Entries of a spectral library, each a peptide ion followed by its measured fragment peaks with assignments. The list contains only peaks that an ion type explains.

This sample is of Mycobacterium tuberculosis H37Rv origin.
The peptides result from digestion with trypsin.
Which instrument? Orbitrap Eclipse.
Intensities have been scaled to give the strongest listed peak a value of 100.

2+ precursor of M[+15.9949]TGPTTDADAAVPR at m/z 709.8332
  mz:1113.561 ab:100 y11
  mz:1170.580 ab:72 y12
  mz:272.172 ab:62 y2
  mz:814.407 ab:59 y8
  mz:915.456 ab:59 y9
  mz:249.090 ab:57 b2
  mz:699.381 ab:53 y7
  mz:513.317 ab:45 y5
  mz:1016.507 ab:34 y10
  mz:221.096 ab:19 a2
  mz:175.120 ab:18 y1
  mz:700.836 ab:17 parent-H2O++
  mz:628.341 ab:17 y6
  mz:557.280 ab:17 y11++
  mz:442.284 ab:16 y4
  mz:576.790 ab:14 y12-H2O++
  mz:1271.619 ab:12 y13
  mz:371.244 ab:12 y3
  mz:185.092 ab:8 b2-CH4SO
  mz:112.087 ab:6 imm(R-NH3)
Conf.: 99%

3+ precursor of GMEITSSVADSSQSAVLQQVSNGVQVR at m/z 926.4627
  mz:759.412 ab:100 y7
  mz:858.480 ab:56 y8
  mz:1114.596 ab:49 y10
  mz:986.537 ab:49 y9
  mz:1227.682 ab:45 y11
  mz:318.112 ab:33 b3
  mz:402.247 ab:24 y3
  mz:558.337 ab:22 y5
  mz:672.380 ab:19 y6
  mz:175.119 ab:18 y1
  mz:1097.569 ab:14 y10-NH3
  mz:189.069 ab:12 b2
  mz:1326.750 ab:12 y12
  mz:274.187 ab:10 y2
  mz:161.074 ab:10 a2
  mz:969.506 ab:10 y9-NH3
  mz:242.150 ab:9 internal LQ
  mz:532.245 ab:9 b5
  mz:787.366 ab:7 b8-H2O
  mz:431.197 ab:7 b4
  mz:370.209 ab:7 internal LQQ
  mz:501.314 ab:6 y4
  mz:215.139 ab:6 internal IT
  mz:742.384 ab:6 y7-NH3
  mz:257.126 ab:6 internal QQ
  mz:1397.780 ab:5 y13
  mz:484.770 ab:4 y9-H2O++
  mz:1309.724 ab:4 y12-NH3
  mz:403.200 ab:4 a4
  mz:688.304 ab:4 b7-H2O
  mz:197.128 ab:4 internal IT-H2O
  mz:548.798 ab:4 y10-H2O++
  mz:1078.473 ab:4 b11
Conf.: 99%

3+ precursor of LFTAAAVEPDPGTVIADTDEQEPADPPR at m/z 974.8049
  mz:369.225 ab:100 y3
  mz:652.343 ab:23 y6
  mz:175.119 ab:15 y1
  mz:781.393 ab:7 y7
  mz:284.125 ab:7 internal PAD
  mz:575.320 ab:7 b6
  mz:803.433 ab:7 b8
  mz:557.311 ab:6 b6-H2O
  mz:272.170 ab:6 y2
  mz:1440.632 ab:6 y13
  mz:1153.520 ab:5 y10
  mz:1369.611 ab:5 y12
  mz:468.281 ab:5 internal PGTVI
  mz:1038.468 ab:4 y9
  mz:367.160 ab:4 internal PDPG
  mz:351.213 ab:4 y3-H2O
  mz:1270.610 ab:4 b13
  mz:1254.569 ab:3 y11
  mz:258.109 ab:3 internal EQ
  mz:486.272 ab:3 b5-H2O
  mz:909.444 ab:3 y8
  mz:344.190 ab:3 b3-H2O
  mz:233.165 ab:3 a2
  mz:120.081 ab:3 imm(F)
Conf.: 99%